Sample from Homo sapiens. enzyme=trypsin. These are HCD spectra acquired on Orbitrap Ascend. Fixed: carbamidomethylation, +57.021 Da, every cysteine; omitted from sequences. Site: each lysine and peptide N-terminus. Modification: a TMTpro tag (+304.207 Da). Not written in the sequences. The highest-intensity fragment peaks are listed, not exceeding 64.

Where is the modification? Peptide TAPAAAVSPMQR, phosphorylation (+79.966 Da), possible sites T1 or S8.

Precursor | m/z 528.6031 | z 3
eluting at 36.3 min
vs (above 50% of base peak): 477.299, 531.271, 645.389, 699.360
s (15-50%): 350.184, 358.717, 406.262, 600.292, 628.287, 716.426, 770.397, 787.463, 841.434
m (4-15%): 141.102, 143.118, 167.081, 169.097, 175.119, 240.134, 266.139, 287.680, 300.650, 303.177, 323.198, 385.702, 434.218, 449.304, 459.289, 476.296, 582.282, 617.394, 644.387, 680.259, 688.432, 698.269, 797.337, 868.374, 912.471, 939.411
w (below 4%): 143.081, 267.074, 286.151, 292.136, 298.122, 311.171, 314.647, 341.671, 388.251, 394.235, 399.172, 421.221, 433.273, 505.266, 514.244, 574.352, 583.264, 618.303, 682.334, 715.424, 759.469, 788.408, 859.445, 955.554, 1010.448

The modification is assigned to S8: TAPAAAVS[Phospho]PMQR. The assignment to S8 agrees with b2 at 477.299, b4 at 645.389 and b5 at 716.426, while the assignment to T1 does not.

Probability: 99%
Peak labels: 141.102: internal AP-CO | 143.081: internal AA | 169.097: internal AP | 175.119: y1 | 240.134: internal APA | 266.139: y4++ | 267.074: internal VS[Phospho] | 286.151: y2-NH3 | 300.650: y5-H3PO4++ | 303.177: y2 | 311.171: internal APAA | 350.184: y6-H3PO4++ | 385.702: y7-H3PO4++ | 399.172: y6++ | 406.262: b1 | 421.221: y8-H3PO4++ | 434.218: y3 | 449.304: a2 | 459.289: b2-H2O | 477.299: b2 | 505.266: y10-H3PO4++ | 514.244: y4-NH3 | 531.271: y4 | 574.352: b3 | 600.292: y5-H3PO4 | 617.394: a4 | 645.389: b4 | 680.259: y5-H2O | 688.432: a5 | 698.269: y5 | 699.360: y6-H3PO4 | 716.426: b5 | 759.469: a6 | 770.397: y7-H3PO4 | 787.463: b6 | 797.337: y6 | 841.434: y8-H3PO4 | 868.374: y7 | 912.471: y9-H3PO4 | 939.411: y8 | 955.554: b8-H3PO4 | 1010.448: y9